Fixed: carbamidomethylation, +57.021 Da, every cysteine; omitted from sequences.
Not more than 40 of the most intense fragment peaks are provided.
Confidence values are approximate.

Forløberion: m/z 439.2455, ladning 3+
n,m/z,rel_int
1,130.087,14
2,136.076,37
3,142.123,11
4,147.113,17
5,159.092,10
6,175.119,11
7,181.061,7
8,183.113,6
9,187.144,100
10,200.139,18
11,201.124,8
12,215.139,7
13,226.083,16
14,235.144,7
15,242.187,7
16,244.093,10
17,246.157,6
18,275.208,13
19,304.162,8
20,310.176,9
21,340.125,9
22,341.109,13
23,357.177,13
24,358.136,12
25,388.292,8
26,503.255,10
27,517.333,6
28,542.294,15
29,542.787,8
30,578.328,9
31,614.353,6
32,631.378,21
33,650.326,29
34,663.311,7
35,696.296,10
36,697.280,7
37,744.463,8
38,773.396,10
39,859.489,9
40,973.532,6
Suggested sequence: TIQNDINELKK
Probability: 0.99
Alternative assignments: nothing close
Modifications: none; Calculated mass: 1314.7143 Da; Error: +0.3 ppm; Backbone bonds with an ion: 9 of 10; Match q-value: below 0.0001; Protein's organism: Cajanus cajan; Observed mass: 1314.715 Da; Residues whose order the peaks leave open: T1-I2
Interpreted peaks: 130.087 is y1-17 | 147.113 is y1 | 187.144 is a2 | 215.139 is b2 | 226.083 is internal NE-18 | 242.187 is internal LK | 244.093 is internal NE | 275.208 is y2 | 357.177 is internal INE | 358.136 is internal QND | 388.292 is y3 | 517.333 is y4 | 542.294 is y9-18^2 | 542.787 is y9-17^2 | 614.353 is y5-17 | 631.378 is y5 | 744.463 is y6 | 859.489 is y7 | 973.532 is y8

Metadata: Species of origin: Cajanus cajan. The sample: material: leaf. Proteins were subjected to digestion with trypsin. Spectra were acquired on Q Exactive HF.